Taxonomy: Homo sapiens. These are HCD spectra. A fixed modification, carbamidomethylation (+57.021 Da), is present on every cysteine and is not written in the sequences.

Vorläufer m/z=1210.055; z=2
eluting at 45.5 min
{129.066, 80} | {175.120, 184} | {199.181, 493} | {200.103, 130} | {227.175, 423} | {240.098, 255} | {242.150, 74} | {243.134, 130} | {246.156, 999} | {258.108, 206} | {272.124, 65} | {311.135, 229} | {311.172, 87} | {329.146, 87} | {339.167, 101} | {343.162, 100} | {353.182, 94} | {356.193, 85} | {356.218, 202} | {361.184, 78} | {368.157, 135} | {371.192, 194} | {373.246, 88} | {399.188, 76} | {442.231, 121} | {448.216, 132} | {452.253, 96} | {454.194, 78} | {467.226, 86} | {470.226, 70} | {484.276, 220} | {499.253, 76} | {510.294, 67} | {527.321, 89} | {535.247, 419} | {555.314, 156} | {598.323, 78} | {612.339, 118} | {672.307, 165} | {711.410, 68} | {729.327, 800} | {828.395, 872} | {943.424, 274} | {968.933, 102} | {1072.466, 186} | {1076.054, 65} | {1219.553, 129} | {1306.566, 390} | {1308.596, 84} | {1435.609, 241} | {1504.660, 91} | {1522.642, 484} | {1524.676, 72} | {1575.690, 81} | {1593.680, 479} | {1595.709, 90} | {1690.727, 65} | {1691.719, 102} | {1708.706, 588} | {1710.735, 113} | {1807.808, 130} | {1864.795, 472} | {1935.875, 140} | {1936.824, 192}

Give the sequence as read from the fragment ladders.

For precursor m/z 1210.055 and charge 2+: neutral mass 2418.095 Da.

y ladder from the C-terminus, baseline water + proton = 19.018:
y1 175.120: +156.102 = R
y2 246.156: +71.036 = A
y3 361.184: +115.028 = D
y4 448.216: +87.032 = S
y5 535.247: +87.031 = S
y6 672.307: +137.060 = H
y7 729.327: +57.020 = G
y8 828.395: +99.068 = V
y9 943.424: +115.029 = D
y10 1072.466: +129.042 = E
y12 1306.566: +234.100 = a gap consistent with A + Y, or F + S, or H + P
y13 1435.609: +129.043 = E
y14 1522.642: +87.033 = S
y15 1593.680: +71.038 = A
y16 1708.706: +115.026 = D
y ion 1864.795: +156.089 = a gap consistent with R, or G + V
MH+ minus the last y ion: 554.31 = residues left unassigned

b fragments, read from the N-terminus, starting with one proton (1.007):
b2 227.175: +226.168 = a mass that would fit L/I + L/I
b3 356.218: +129.043 = E
b4 484.276: +128.058 = Q
b5 555.314: +71.038 = A
b6 612.339: +57.025 = G
b7 711.410: +99.071 = V

Together the steps give {226.168}EQAGVDASE{234.100}EDVGHSSDAR, with each open stretch written as its mass.

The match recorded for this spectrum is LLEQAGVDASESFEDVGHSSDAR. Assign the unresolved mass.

Gap 226.168 -> LL (226.168)
Gap 234.100 -> SF (234.100)
Whole peptide: calculated 2418.094 Da, measured 2418.095.

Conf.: near certain, 99%
Annotated peaks:
  129.066 AG internal
  175.120 y1
  199.181 a2
  200.103 QA internal
  227.175 b2
  240.098 EQ-H2O internal
  243.134 LE internal
  246.156 y2
  258.108 EQ internal
  272.124 GVD internal
  311.135 EQA-H2O internal
  329.146 EQA internal
  343.162 AGVD internal
  353.182 LEQ-H2O internal
  356.193 QAGV internal
  356.218 b3
  361.184 y3
  371.192 LEQ internal
  442.231 LEQA internal
  448.216 y4
  484.276 b4
  527.321 a5
  535.247 y5
  555.314 b5
  612.339 b6
  672.307 y6
  711.410 b7
  729.327 y7
  828.395 y8
  943.424 y9
  1072.466 y10
  1306.566 y12
  1435.609 y13
  1522.642 y14
  1593.680 y15
  1708.706 y16
  1864.795 y18